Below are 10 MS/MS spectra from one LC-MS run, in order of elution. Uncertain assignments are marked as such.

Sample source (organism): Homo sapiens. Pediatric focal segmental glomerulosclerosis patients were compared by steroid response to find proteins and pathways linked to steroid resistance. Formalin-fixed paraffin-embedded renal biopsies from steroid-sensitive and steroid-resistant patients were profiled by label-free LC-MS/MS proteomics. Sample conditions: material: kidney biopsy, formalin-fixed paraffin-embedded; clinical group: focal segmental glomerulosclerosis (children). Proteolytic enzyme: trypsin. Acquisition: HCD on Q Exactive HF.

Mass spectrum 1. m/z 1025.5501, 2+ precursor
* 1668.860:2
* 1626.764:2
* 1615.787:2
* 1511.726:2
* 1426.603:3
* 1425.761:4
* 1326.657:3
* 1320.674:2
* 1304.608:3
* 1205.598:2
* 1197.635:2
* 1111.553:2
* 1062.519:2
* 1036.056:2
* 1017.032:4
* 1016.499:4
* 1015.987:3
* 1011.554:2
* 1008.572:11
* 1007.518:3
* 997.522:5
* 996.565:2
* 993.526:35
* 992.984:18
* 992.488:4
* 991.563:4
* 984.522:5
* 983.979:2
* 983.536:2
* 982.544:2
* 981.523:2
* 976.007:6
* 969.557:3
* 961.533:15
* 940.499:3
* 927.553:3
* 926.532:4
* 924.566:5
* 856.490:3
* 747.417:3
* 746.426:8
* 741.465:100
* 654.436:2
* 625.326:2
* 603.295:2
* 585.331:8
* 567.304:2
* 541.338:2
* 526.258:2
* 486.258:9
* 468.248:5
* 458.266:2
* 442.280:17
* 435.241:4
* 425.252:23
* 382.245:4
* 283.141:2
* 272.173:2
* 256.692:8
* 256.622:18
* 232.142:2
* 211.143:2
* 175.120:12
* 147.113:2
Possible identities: {"VPGQSGVVESIGH[Carbamidomethyl]PTLPYR": 0.40}
Identified fragments: 175.120 -> y1 | 746.426 -> y6 | 976.007 -> y18++ | 997.522 -> y8 | 1017.032 -> prec-NH3++ | 435.241 -> y3 | 1425.761 -> y12 | 1326.657 -> y11 | 940.499 -> y7 | 1197.635 -> y10 | 1668.860 -> y15 | 526.258 -> b6 | 625.326 -> b7

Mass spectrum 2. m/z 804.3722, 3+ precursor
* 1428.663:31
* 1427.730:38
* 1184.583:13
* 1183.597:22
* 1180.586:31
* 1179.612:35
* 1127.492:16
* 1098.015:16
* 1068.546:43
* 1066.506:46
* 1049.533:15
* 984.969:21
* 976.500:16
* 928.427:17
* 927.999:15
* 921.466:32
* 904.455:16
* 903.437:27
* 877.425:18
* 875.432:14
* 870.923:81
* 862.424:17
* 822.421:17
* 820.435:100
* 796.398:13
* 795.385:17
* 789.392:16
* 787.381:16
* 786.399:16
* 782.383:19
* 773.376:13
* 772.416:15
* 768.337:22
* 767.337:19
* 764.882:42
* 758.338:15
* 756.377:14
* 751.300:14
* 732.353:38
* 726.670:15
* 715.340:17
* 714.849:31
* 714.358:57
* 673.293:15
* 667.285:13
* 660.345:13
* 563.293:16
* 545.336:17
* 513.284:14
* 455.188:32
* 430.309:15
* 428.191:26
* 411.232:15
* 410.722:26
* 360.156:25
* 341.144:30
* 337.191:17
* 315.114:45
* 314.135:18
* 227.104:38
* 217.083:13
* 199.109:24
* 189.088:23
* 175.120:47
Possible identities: {"DTPENNPDTPFDFTPENYK[Methyl]R": 0.55, "DTPENNPDTPFDFTPE[Methyl]NYKR": 0.30}
Positional isomers that this scan does not fully resolve.
From protein: NADH dehydrogenase [ubiquinone] flavoprotein 2, mitochondrial (NDUFV2, P19404); Residues: 43-62
Identified fragments, assuming the first: 820.435 -> y6 | 870.923 -> y14++ | 714.358 -> y11++ | 175.120 -> y1 | 1068.546 -> y8 | 764.882 -> y12++ | 1427.730 -> y11 | 455.188 -> int(PENN) | 921.466 -> y7 | 410.722 -> y6++ | 360.156 -> int(PFD) | 189.088 -> a2 | 1183.597 -> y9 | 984.969 -> y16++ | 314.135 -> b3 | 1098.015 -> y18++ | 904.455 -> y7-NH3 | 751.300 -> b7-NH3 | 756.377 -> y12-NH3++ | 217.083 -> b2

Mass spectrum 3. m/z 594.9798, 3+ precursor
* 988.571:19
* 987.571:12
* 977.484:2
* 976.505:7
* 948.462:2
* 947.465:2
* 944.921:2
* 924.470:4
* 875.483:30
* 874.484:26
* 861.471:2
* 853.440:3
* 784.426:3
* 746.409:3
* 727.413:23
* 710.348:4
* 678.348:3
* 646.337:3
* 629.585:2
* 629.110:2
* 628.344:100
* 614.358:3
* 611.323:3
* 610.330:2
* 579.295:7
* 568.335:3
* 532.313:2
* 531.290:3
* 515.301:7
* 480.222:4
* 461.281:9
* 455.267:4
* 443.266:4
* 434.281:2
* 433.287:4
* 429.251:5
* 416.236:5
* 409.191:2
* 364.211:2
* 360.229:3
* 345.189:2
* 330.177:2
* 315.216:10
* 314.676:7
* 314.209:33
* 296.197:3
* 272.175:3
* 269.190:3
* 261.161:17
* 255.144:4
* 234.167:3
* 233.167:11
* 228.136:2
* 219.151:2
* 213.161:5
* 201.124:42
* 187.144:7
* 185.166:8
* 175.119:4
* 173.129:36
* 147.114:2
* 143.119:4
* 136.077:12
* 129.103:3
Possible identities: {"[Carbamidomethyl]-IGVQLTDSAYVVASM[Oxidation]R": 0.40}
Identified fragments: 136.077 -> Imm-Y | 579.295 -> y5 | 480.222 -> y4 | 143.119 -> a1 | 924.470 -> b9-H2O | 455.267 -> b4 | 175.119 -> y1 | 568.335 -> b5 | 853.440 -> b8-H2O | 678.348 -> y6 | 784.426 -> b7 | 409.191 -> y3 | 228.136 -> b2 | 345.189 -> y3-CH4SO

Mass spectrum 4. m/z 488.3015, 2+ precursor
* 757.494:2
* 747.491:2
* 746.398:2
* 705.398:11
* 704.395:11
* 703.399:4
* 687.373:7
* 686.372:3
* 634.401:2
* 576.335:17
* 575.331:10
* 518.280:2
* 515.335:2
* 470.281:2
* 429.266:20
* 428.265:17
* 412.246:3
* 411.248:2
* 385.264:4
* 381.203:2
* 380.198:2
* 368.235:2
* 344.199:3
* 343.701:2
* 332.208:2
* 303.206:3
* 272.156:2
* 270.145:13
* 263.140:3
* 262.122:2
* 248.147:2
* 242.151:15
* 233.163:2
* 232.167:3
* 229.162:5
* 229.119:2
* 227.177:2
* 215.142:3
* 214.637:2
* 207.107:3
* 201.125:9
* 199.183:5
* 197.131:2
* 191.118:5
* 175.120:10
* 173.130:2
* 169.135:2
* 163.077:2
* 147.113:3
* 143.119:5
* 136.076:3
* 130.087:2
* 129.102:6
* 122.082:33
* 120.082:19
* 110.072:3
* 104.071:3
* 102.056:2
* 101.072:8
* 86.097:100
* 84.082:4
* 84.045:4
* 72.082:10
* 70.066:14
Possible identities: none found

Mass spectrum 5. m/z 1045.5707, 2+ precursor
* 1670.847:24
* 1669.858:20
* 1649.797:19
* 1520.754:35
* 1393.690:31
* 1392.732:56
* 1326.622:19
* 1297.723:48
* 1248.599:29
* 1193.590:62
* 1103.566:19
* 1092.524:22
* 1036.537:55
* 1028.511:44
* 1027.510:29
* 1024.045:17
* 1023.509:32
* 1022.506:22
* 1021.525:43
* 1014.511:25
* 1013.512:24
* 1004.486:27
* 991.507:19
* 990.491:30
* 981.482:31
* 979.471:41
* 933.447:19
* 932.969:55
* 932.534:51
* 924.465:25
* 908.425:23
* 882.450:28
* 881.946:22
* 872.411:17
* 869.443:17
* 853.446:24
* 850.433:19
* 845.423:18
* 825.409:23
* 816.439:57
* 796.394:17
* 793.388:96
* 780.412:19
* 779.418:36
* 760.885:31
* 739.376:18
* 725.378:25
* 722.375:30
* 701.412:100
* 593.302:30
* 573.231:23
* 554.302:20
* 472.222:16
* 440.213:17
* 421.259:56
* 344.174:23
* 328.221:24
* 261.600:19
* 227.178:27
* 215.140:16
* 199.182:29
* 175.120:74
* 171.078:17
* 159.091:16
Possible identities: {"LITLEQGK[Methyl]TLADAEGDVFR": 0.85}
Chemical formula: C92H152N24O31; Monoisotopic mass: 2089.1055 Da; Precursor mass error: +10.2 ppm; From protein: Methylmalonate-semialdehyde/malonate-semialdehyde dehydrogenase [acylating], mitochondrial (ALDH6A1, Q02252); Residues: 122-140; Stretches of unproven order: G7-K8, L10-A11, A13-E14, G15-D16, V17-F18
Identified fragments: 793.388 -> y7 | 175.120 -> y1 | 1193.590 -> y11 | 1392.732 -> y13 | 421.259 -> y3 | 1036.537 -> prec-H2O++ | 1297.723 -> b12 | 1520.754 -> y14 | 760.885 -> y14++ | 593.302 -> y5 | 199.182 -> a2 | 882.450 -> y16++ 13C | 227.178 -> b2 | 328.221 -> b3 | 1670.847 -> b16 13C | 908.425 -> y8 | 825.409 -> y15++ | 1092.524 -> y10 | 881.946 -> y16++ | 1669.858 -> b16 | 1649.797 -> y15

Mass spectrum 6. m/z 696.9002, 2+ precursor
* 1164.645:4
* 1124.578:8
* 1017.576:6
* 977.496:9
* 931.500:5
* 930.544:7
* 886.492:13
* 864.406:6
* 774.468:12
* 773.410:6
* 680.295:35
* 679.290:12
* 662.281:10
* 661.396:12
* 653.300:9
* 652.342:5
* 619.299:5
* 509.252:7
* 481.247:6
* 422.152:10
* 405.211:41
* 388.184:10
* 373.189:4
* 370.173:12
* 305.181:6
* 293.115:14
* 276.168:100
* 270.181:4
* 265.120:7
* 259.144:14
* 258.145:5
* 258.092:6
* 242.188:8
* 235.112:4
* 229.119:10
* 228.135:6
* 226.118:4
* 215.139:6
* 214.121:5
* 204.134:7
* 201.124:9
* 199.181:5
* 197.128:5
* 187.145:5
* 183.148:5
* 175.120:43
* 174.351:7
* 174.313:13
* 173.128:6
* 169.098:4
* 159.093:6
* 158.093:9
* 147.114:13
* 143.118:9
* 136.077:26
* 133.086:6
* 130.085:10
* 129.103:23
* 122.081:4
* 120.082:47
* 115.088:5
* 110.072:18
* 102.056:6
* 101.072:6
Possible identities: {"IDFSK[Formyl]LTSLNVK": 0.65}
Identified fragments: 120.082 -> Imm-F | 129.103 -> y1-H2O | 147.114 -> y1 | 774.468 -> y7 | 661.396 -> y6 | 229.119 -> b2 | 130.085 -> y1-NH3 | 201.124 -> a2 | 930.544 -> y8 | 1017.576 -> y9 | 619.299 -> b5 | 1164.645 -> y10

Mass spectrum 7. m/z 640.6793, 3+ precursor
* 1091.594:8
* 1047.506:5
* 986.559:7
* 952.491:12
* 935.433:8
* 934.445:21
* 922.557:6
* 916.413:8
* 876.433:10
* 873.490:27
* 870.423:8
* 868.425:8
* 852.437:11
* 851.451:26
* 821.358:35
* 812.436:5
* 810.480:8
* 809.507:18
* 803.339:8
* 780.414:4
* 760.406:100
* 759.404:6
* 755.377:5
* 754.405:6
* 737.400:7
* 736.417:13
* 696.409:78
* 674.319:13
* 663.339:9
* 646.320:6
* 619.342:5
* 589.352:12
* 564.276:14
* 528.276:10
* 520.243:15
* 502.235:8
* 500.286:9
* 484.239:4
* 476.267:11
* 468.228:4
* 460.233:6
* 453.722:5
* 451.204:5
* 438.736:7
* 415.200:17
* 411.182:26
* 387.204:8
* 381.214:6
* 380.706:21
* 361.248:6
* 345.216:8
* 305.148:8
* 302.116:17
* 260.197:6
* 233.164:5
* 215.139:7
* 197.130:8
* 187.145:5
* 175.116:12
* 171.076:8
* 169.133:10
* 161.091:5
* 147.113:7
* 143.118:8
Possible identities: {"ITMSAPGM[Dioxidation]ILLPVIM[Oxidation]ER": 0.80}
Identified fragments: 760.406 -> y6 | 696.409 -> y6-CH4SO | 821.358 -> b8 | 873.490 -> y7 | 934.445 -> b9 | 380.706 -> y6++ | 415.200 -> b4-H2O | 564.276 -> y4 | 175.116 -> y1 | 500.286 -> y4-CH4SO | 663.339 -> y5 | 197.130 -> b2-H2O | 916.413 -> b9-H2O | 803.339 -> b8-H2O | 986.559 -> y8 | 215.139 -> b2 | 646.320 -> y5-NH3 | 451.204 -> y3 | 619.342 -> prec-CH4SO+++ | 187.145 -> a2 | 1047.506 -> b10

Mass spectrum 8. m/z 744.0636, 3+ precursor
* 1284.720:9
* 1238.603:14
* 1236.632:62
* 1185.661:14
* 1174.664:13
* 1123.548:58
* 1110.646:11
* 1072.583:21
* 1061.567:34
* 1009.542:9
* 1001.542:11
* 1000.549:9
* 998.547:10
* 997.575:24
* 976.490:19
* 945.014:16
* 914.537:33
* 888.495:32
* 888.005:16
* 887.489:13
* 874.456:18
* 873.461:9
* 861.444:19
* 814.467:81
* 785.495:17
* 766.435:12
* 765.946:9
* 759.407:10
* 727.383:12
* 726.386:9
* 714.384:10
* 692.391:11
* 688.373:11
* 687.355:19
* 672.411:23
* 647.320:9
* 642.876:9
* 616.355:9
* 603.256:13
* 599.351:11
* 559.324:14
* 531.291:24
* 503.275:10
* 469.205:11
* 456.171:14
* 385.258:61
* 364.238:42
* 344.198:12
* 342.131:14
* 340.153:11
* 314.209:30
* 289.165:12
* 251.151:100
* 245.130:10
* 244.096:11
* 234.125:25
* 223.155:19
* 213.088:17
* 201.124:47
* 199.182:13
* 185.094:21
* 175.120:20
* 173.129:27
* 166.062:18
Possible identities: no confident match

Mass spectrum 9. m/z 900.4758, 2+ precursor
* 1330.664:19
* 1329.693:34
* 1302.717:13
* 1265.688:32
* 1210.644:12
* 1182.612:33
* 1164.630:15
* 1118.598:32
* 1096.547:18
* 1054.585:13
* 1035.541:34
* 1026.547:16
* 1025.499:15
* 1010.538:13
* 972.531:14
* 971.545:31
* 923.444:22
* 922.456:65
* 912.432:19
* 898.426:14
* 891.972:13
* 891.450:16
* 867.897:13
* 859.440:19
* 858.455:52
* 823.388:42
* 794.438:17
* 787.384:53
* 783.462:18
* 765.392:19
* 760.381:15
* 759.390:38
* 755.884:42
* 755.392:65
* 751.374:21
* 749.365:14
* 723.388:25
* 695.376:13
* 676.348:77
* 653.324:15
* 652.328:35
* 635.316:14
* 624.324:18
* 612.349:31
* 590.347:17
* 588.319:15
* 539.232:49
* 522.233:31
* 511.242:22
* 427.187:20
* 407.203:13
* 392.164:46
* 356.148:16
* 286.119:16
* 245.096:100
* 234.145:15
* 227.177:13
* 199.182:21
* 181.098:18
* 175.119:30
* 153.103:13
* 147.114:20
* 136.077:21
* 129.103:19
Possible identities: {"ILPM[Oxidation]FFIVMPGM[Dioxidation]ISR": 0.55, "ILPM[Oxidation]FFIVM[Dioxidation]PGMISR": 0.30, "ILP[Oxidation]MFFIVM[Dioxidation]PGMISR": 0.05}
Positional isomers that this scan does not fully resolve.
From protein: Sodium/glucose cotransporter 4 (SLC5A9, Q2M3M2); Residues: 326-340
Identified fragments, assuming the first: 755.392 -> y13-CH4SO++ | 922.456 -> y8 | 787.384 -> y13++ | 392.164 -> int(PM[Oxidation]F) | 823.388 -> y7 | 1035.541 -> y9 | 1329.693 -> y11 | 1182.612 -> y10 | 175.119 -> y1 | 199.182 -> a2 | 227.177 -> b2

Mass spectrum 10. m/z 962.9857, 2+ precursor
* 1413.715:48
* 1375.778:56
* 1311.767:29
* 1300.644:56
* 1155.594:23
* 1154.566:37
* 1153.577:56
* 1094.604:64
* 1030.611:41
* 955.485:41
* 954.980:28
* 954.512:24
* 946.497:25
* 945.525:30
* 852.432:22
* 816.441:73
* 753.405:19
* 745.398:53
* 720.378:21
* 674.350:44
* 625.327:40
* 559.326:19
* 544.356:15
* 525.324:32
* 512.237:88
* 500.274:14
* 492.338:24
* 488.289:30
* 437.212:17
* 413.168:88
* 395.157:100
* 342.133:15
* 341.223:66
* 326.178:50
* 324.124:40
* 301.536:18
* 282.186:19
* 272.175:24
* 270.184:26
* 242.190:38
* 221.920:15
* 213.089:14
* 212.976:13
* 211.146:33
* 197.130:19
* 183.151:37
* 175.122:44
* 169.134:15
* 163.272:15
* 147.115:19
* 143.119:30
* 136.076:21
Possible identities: {"[Formyl]-DPTAVIFGEDVAFGGVFR": 0.40}
Identified fragments: 395.157 -> b4-H2O | 512.237 -> b5 | 413.168 -> b4 | 1153.577 -> y11 | 1300.644 -> y12 | 1413.715 -> y13 | 175.122 -> y1 | 625.327 -> b6 | 324.124 -> b3-H2O | 1154.566 -> b11-H2O | 753.405 -> y7 | 342.133 -> b3 | 213.089 -> a2